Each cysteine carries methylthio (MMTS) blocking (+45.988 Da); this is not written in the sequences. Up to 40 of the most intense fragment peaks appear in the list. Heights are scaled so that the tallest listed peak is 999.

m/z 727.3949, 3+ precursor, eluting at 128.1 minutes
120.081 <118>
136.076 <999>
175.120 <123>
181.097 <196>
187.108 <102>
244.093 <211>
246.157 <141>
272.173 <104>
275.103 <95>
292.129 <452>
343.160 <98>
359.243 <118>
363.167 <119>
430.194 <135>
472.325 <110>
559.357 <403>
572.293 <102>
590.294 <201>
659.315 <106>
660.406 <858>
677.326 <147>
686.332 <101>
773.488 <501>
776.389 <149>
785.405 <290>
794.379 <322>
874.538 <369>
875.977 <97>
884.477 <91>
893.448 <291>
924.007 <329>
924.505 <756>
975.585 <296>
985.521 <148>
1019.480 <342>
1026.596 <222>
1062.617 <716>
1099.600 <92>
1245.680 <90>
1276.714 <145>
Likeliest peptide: YQAGGLSVQDVSTTLTSLLAR 99%
Mods: none
Molecular formula: C94H158N26O33
Mass error: +6.6 ppm
Bond coverage: 17 of 20
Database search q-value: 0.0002
Protein: Epiplakin 1 (Eppk1, A0A8I6AHY5)
Measured neutral mass: 2179.163 Da
Ions assigned: 136.076 = imm. Y, 175.120 = y1, 187.108 = internal-SV, 244.093 = internal-QD, 246.157 = y2, 275.103 = b2-NH3, 292.129 = b2, 343.160 = internal-VQD, 359.243 = y3, 363.167 = b3, 430.194 = internal-SVQD, 472.325 = y4, 559.357 = y5, 590.294 = b6, 659.315 = b7-H2O, 660.406 = y6, 677.326 = b7, 773.488 = y7, 776.389 = b8, 874.538 = y8, 975.585 = y9, 1019.480 = b10, 1062.617 = y10, 1276.714 = y12

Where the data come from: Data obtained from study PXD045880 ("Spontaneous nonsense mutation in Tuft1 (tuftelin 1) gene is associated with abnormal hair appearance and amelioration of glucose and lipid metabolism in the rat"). organism=Rattus norvegicus. Recorded for this sample: strain: BXH6 recombinant inbred; material: liver; genotype: Tuft1 nonsense mutant. Proteolysis was carried out with trypsin. Mass spectrometer Orbitrap Exploris 480, fragmentation HCD.